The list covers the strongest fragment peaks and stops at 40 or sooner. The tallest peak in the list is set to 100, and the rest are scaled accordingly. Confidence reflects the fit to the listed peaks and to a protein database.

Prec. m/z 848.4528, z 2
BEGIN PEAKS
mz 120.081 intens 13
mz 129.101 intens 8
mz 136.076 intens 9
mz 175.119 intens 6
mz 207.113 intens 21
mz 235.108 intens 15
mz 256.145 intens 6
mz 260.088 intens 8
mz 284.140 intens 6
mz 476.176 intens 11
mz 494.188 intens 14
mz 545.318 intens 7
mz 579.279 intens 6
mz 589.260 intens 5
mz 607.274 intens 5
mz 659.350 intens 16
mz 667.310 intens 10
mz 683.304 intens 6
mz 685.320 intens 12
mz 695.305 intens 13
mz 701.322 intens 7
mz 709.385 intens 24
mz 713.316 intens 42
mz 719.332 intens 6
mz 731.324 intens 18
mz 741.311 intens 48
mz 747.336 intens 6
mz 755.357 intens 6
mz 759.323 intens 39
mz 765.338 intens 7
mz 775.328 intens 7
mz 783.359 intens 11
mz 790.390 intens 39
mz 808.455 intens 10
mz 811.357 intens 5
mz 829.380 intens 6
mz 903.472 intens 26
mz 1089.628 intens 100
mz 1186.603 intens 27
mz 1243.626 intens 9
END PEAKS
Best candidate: SFSGDIPLAVGFGISTK, probability 90%
Modifications: none
Chemical formula: C78H122N18O24
Monoisotopic mass: 1694.8879 Da
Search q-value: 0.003
Measured neutral mass: 1694.891 Da
Order taken from the database: S1-F2, S3-D5, P7-A9, G11-K17
Peak labels: 709.385 y7; 808.455 y8; 1089.628 y11; 545.318 y11++; 235.108 b2; 494.188 b5; 607.274 b6; 129.101 y1-H2O; 476.176 b5-H2O; 589.260 b6-H2O; 207.113 a2; 579.279 a6; 260.088 internal SGD; 120.081 F immonium

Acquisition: Digestion: trypsin.